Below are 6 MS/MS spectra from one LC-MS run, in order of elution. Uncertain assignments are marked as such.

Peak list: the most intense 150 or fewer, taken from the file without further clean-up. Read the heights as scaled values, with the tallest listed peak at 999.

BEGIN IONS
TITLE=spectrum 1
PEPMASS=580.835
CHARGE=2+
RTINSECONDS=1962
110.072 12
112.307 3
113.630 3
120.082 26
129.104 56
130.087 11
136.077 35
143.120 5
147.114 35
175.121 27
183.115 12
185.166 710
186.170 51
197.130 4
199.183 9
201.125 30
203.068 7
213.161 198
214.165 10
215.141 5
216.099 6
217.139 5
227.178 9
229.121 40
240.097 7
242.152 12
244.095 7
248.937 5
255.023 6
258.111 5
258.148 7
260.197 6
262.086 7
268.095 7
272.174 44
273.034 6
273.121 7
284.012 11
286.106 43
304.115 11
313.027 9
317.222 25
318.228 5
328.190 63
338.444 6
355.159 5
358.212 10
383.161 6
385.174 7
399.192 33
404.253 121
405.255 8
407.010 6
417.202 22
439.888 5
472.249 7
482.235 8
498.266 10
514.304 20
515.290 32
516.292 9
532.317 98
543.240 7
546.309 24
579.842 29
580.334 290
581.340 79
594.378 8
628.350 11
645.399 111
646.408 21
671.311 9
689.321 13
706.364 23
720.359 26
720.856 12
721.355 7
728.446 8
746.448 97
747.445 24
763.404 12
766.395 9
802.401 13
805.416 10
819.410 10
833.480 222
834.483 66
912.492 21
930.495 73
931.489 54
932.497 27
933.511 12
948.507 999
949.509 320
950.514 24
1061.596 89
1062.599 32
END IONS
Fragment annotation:
147.114 → y1
404.253 → y3
129.104 → y1-H2O
130.087 → y1-NH3
258.148 → y2-H2O
405.255 → y3 isotope
Sequence: [+42.0106]-GLDSTLKKEK
Estimated confidence: 0.50
Next best: nothing close

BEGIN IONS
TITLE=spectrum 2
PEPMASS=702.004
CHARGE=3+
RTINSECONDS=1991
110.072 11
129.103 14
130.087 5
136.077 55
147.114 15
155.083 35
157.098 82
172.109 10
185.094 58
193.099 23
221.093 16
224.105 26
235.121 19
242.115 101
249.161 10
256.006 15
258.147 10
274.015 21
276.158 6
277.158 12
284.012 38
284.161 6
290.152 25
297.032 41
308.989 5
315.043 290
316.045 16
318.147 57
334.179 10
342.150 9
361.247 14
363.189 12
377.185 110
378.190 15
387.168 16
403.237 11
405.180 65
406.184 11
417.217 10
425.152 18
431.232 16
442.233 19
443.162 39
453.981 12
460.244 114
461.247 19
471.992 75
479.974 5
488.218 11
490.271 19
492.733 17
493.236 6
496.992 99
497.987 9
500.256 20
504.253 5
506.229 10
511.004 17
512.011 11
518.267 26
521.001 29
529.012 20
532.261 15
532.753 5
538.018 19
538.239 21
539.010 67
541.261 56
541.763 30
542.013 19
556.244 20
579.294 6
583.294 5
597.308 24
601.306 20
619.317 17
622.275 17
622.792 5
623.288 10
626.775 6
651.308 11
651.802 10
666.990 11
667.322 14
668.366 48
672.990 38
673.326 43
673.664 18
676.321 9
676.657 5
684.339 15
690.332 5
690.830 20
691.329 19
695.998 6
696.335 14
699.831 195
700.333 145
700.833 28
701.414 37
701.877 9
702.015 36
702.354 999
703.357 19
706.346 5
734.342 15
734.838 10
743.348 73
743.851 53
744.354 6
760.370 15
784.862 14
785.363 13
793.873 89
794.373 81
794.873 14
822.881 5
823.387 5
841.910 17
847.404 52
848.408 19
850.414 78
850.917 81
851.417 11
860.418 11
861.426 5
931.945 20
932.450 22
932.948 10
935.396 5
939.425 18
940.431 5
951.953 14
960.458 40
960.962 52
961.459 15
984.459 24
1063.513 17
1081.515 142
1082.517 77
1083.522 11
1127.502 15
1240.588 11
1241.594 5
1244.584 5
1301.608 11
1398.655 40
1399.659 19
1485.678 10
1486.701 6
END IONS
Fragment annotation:
147.114 → y1
276.158 → y2
363.189 → y3
460.244 → y4
597.308 → y5
760.370 → y6
847.404 → y7
984.459 → y8
492.733 → y8²⁺
1081.515 → y9
541.261 → y9²⁺
1244.584 → y10
622.792 → y10²⁺
1301.608 → y11
651.308 → y11²⁺
1398.655 → y12
699.831 → y12²⁺
1485.678 → y13
743.348 → y13²⁺
793.873 → y14²⁺
850.414 → y15²⁺
931.945 → y16²⁺
960.458 → y17²⁺
672.990 → y18³⁺
185.094 → b2
242.115 → b3
405.180 → b4
518.267 → b5
619.317 → b6
706.346 → b7
860.418 → b9
822.881 → b15²⁺
129.103 → y1-H2O
130.087 → y1-NH3
258.147 → y2-H2O
442.233 → y4-H2O
579.294 → y5-H2O
290.152 → y5-H2O²⁺
1063.513 → y9-H2O
532.261 → y9-H2O²⁺
532.753 → y9-NH3²⁺
690.830 → y12-H2O²⁺
734.342 → y13-H2O²⁺
784.862 → y14-H2O²⁺
951.953 → y17-NH3²⁺
224.105 → b3-H2O
387.168 → b4-H2O
500.256 → b5-H2O
601.306 → b6-H2O
157.098 → a2
377.185 → a4
490.271 → a5
695.998 → precursor-H2O³⁺
155.083 → internal-PG
193.099 → internal-GY-CO
221.093 → internal-GY
235.121 → internal-PH
249.161 → internal-YL-CO
277.158 → internal-YL
318.147 → internal-PGY
334.179 → internal-GYL
431.232 → internal-PGYL
622.275 → internal-PHSYH
110.072 → imm. H
136.077 → imm. Y
378.190 → a4 isotope
406.184 → b4 isotope
461.247 → y4 isotope
493.236 → y8²⁺ isotope
541.763 → y9²⁺ isotope
673.326 → y18³⁺ isotope
673.664 → y18³⁺ 2nd isotope
691.329 → y12-H2O²⁺ isotope
700.333 → y12²⁺ isotope
700.833 → y12²⁺ 2nd isotope
734.838 → y13-H2O²⁺ isotope
743.851 → y13²⁺ isotope
744.354 → y13²⁺ 2nd isotope
785.363 → y14-H2O²⁺ isotope
794.373 → y14²⁺ isotope
794.873 → y14²⁺ 2nd isotope
823.387 → b15²⁺ isotope
848.408 → y7 isotope
850.917 → y15²⁺ isotope
851.417 → y15²⁺ 2nd isotope
861.426 → b9 isotope
932.450 → y16²⁺ isotope
932.948 → y16²⁺ 2nd isotope
960.962 → y17²⁺ isotope
961.459 → y17²⁺ 2nd isotope
1082.517 → y9 isotope
1083.522 → y9 2nd isotope
1399.659 → y12 isotope
Sequence: SPGYLTSPGYPHSYHPSEK
Estimated confidence: 0.99
Next best: nothing close
Modified residues: none
Monoisotopic mass: 2102.9698 Da
Organism: Homo sapiens

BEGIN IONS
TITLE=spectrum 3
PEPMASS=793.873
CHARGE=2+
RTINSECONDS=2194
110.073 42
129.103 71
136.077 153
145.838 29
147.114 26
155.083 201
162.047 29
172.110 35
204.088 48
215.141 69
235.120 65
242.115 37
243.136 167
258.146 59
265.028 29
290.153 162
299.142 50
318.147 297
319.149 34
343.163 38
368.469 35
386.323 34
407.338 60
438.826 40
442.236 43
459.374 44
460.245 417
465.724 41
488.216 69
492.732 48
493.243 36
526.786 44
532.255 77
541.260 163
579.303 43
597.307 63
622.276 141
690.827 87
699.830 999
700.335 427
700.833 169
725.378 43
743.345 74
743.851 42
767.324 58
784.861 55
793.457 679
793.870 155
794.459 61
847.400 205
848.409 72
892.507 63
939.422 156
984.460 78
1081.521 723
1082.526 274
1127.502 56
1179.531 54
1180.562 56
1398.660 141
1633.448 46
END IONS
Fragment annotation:
147.114 → y1
460.245 → y4
597.307 → y5
847.400 → y7
984.460 → y8
492.732 → y8²⁺
1081.521 → y9
541.260 → y9²⁺
1398.660 → y12
699.830 → y12²⁺
743.345 → y13²⁺
343.163 → b4
1127.502 → b10
129.103 → y1-H2O
442.236 → y4-H2O
532.255 → y9-H2O²⁺
690.827 → y12-H2O²⁺
488.216 → b5-H2O
258.146 → a3
784.861 → precursor-H2O²⁺
793.870 → precursor²⁺
155.083 → internal-PG
235.120 → internal-PH
242.115 → internal-SPG
318.147 → internal-PGY
622.276 → internal-PHSYH
110.073 → imm. H
136.077 → imm. Y
319.149 → internal-PGY isotope
700.335 → y12²⁺ isotope
700.833 → y12²⁺ 2nd isotope
743.851 → y13²⁺ isotope
848.409 → y7 isotope
1082.526 → y9 isotope
Sequence: TSPGYPHSYHPSEK
Estimated confidence: 0.99
Next best: nothing close
Modified residues: none
Monoisotopic mass: 1585.7161 Da
Organism: Homo sapiens

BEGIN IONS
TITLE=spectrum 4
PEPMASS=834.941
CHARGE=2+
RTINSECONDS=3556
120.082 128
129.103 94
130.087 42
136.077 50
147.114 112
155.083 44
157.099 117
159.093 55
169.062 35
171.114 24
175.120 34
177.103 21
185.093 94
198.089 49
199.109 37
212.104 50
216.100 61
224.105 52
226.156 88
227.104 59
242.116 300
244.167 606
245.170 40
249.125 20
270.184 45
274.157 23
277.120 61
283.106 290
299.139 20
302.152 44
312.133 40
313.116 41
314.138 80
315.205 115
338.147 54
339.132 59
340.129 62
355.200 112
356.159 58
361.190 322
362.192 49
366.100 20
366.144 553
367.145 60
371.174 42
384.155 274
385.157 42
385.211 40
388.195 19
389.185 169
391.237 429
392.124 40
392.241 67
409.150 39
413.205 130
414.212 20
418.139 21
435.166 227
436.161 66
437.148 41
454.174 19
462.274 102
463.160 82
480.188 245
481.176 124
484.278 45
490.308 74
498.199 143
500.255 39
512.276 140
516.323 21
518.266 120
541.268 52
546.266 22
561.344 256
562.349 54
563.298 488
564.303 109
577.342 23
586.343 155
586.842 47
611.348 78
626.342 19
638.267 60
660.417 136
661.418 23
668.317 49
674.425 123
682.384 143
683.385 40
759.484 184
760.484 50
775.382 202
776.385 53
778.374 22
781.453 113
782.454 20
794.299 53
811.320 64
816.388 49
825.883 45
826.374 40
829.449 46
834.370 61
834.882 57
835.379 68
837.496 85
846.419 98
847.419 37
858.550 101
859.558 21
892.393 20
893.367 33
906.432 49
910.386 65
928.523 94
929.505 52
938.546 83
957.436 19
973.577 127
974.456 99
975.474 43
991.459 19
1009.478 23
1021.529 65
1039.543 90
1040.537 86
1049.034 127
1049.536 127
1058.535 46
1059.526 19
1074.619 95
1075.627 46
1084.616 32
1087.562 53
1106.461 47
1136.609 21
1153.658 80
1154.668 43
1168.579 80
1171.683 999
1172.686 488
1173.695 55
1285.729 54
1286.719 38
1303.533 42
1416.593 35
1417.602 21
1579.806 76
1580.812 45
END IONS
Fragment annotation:
147.114 → y1
244.167 → y2
391.237 → y3
490.308 → y4
561.344 → y5
660.417 → y6
759.484 → y7
858.550 → y8
973.577 → y9
1074.619 → y10
1171.683 → y11
586.343 → y11²⁺
1285.729 → y12
169.062 → b2
283.106 → b3
384.155 → b4
498.199 → b5
811.320 → b8
910.386 → b9
1009.478 → b10
129.103 → y1-H2O
130.087 → y1-NH3
226.156 → y2-H2O
1153.658 → y11-H2O
577.342 → y11-H2O²⁺
366.144 → b4-H2O
480.188 → b5-H2O
481.176 → b5-NH3
794.299 → b8-NH3
892.393 → b9-H2O
893.367 → b9-NH3
991.459 → b10-H2O
356.159 → a4
171.114 → internal-VA
198.089 → internal-NT-H2O
199.109 → internal-PT
212.104 → internal-NP
216.100 → internal-NT
270.184 → internal-VVA
314.138 → internal-PTD
413.205 → internal-PTDV
512.276 → internal-PTDVV
611.348 → internal-PTDVVV
120.082 → imm. F
245.170 → y2 isotope
367.145 → b4-H2O isotope
385.157 → b4 isotope
392.241 → y3 isotope
414.212 → internal-PTDV isotope
562.349 → y5 isotope
586.842 → y11²⁺ isotope
661.418 → y6 isotope
760.484 → y7 isotope
859.558 → y8 isotope
1075.627 → y10 isotope
1154.668 → y11-H2O isotope
1172.686 → y11 isotope
1173.695 → y11 2nd isotope
Sequence: [-17.0265]-QGNTNPTDVVVAVFPK
Estimated confidence: 0.99
Next best: nothing close
Modified residues: cyclisation to pyroglutamate on the N-terminus
Monoisotopic mass: 1667.8519 Da
Organism: Homo sapiens

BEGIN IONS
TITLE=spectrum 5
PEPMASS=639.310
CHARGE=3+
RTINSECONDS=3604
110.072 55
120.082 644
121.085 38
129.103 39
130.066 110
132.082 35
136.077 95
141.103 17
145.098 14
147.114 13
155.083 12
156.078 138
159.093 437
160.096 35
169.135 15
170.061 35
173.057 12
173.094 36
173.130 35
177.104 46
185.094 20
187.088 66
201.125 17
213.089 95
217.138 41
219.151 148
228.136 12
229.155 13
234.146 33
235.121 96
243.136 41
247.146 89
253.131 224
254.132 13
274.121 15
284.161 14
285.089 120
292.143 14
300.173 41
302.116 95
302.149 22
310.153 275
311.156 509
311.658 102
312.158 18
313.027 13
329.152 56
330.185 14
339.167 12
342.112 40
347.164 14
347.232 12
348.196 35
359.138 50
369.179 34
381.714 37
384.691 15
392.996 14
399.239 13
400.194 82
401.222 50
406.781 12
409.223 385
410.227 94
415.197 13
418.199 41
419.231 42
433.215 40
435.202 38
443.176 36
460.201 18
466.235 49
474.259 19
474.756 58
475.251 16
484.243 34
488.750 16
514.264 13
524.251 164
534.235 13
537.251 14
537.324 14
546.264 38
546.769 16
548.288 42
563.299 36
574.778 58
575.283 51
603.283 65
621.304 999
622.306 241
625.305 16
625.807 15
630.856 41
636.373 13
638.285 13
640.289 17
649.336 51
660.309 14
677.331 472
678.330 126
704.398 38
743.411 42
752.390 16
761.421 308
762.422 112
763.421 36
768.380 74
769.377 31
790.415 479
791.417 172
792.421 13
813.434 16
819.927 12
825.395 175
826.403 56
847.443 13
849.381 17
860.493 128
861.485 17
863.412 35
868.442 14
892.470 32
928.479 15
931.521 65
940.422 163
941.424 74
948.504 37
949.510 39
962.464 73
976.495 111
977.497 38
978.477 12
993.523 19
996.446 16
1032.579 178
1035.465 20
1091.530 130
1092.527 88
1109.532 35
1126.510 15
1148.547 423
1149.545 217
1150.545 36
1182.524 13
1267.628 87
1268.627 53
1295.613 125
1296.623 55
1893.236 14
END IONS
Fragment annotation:
156.078 → y1
253.131 → y2
310.153 → y3
409.223 → y4
524.251 → y5
621.304 → y6
311.156 → y6²⁺
768.380 → y7
384.691 → y7²⁺
825.395 → y8
940.422 → y9
1126.510 → y10
435.202 → b3
548.288 → b4
677.331 → b5
339.167 → b5²⁺
790.415 → b6
976.495 → b7
488.750 → b7²⁺
1091.530 → b8
546.264 → b8²⁺
1148.547 → b9
574.778 → b9²⁺
1295.613 → b10
235.121 → y2-H2O
292.143 → y3-H2O
302.149 → y6-H2O²⁺
660.309 → b5-NH3
649.336 → a5
762.422 → a6
948.504 → a7
1267.628 → a10
155.083 → internal-GP
173.057 → internal-DG
185.094 → internal-PD-CO
213.089 → internal-PD
243.136 → internal-LE
274.121 → internal-WD-CO
300.173 → internal-IW
302.116 → internal-WD
312.158 → internal-PDV
359.138 → internal-WDG
369.179 → internal-PDVG
399.239 → internal-RLE
466.235 → internal-PDVGP
514.264 → internal-DRLE
110.072 → imm. H
120.082 → imm. F
136.077 → imm. Y
159.093 → imm. W
121.085 → imm. F isotope
160.096 → imm. W isotope
254.132 → y2 isotope
311.658 → y6²⁺ isotope
410.227 → y4 isotope
546.769 → b8²⁺ isotope
575.283 → b9²⁺ isotope
622.306 → y6 isotope
678.330 → b5 isotope
763.421 → a6 isotope
769.377 → y7 isotope
791.417 → b6 isotope
792.421 → b6 2nd isotope
826.403 → y8 isotope
941.424 → y9 isotope
949.510 → a7 isotope
977.497 → b7 isotope
1092.527 → b8 isotope
1149.545 → b9 isotope
1150.545 → b9 2nd isotope
1268.627 → a10 isotope
1296.623 → b10 isotope
Sequence: YDRLEIWDGFPDVGPH
Estimated confidence: 0.99
Next best: nothing close
Modified residues: none
Monoisotopic mass: 1914.8901 Da
Organism: Homo sapiens

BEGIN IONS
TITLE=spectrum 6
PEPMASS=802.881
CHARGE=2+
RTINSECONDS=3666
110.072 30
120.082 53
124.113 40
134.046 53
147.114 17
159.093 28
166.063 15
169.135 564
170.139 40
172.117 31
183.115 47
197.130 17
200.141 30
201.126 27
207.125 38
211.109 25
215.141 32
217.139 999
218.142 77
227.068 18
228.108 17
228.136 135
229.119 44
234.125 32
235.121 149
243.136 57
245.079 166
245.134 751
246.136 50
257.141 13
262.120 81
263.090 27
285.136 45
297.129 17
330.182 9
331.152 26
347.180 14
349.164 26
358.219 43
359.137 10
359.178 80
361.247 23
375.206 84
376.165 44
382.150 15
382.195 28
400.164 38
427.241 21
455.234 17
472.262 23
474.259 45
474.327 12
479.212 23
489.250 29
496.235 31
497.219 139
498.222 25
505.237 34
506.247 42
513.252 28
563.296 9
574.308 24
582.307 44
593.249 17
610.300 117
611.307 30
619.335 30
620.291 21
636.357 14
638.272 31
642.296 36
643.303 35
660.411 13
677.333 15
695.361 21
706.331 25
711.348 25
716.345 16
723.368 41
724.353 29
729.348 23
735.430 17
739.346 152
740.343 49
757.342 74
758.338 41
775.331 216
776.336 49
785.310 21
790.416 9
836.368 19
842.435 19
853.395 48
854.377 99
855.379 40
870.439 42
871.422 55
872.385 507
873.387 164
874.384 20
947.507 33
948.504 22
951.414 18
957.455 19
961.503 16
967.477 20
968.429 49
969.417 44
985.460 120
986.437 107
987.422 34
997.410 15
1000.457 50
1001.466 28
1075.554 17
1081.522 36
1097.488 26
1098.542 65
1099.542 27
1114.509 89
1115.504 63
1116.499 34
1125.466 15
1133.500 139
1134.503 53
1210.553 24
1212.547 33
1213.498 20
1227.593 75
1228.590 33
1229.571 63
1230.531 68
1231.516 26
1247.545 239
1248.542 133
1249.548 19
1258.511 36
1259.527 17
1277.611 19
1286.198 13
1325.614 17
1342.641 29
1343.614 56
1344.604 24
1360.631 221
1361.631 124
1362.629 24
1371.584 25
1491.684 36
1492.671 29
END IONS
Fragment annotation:
134.046 → y1
263.090 → y2
638.272 → y5
775.331 → y6
872.385 → y7
986.437 → y8
1133.500 → y9
1247.545 → y10
1360.631 → y11
1491.684 → y12
245.134 → b2
358.219 → b3
472.262 → b4
619.335 → b5
967.477 → b8
1229.571 → b10
245.079 → y2-H2O
854.377 → y7-H2O
968.429 → y8-H2O
969.417 → y8-NH3
1230.531 → y10-NH3
1343.614 → y11-NH3
455.234 → b4-NH3
716.345 → b6-NH3
1212.547 → b10-NH3
217.139 → a2
200.141 → internal-IN-CO
201.126 → internal-DL-CO
207.125 → internal-PH-CO
215.141 → internal-LE-CO
228.136 → internal-IN
229.119 → internal-DL
234.125 → internal-NF-CO
235.121 → internal-PH
243.136 → internal-LE
257.141 → internal-HF-CO
262.120 → internal-NF
285.136 → internal-HF
349.164 → internal-NPH
359.178 → internal-MIN
375.206 → internal-INF
376.165 → internal-NFN
400.164 → internal-HFD
489.250 → internal-INFN
496.235 → internal-FNPH
497.219 → internal-PHFD
505.237 → internal-FDLE
506.247 → internal-MINF
513.252 → internal-HFDL
610.300 → internal-PHFDL
739.346 → internal-PHFDLE
110.072 → imm. H
120.082 → imm. F
218.142 → a2 isotope
246.136 → b2 isotope
498.222 → internal-PHFD isotope
611.307 → internal-PHFDL isotope
740.343 → internal-PHFDLE isotope
776.336 → y6 isotope
855.379 → y7-H2O isotope
873.387 → y7 isotope
874.384 → y7 2nd isotope
1134.503 → y9 isotope
1248.542 → y10 isotope
1249.548 → y10 2nd isotope
1361.631 → y11 isotope
1362.629 → y11 2nd isotope
Sequence: IMINFNPHFDLED
Estimated confidence: 0.99
Next best: nothing close
Modified residues: none
Monoisotopic mass: 1603.7341 Da
Organism: Homo sapiens

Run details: The sample material stems from Homo sapiens. The method of fragmentation was HCD.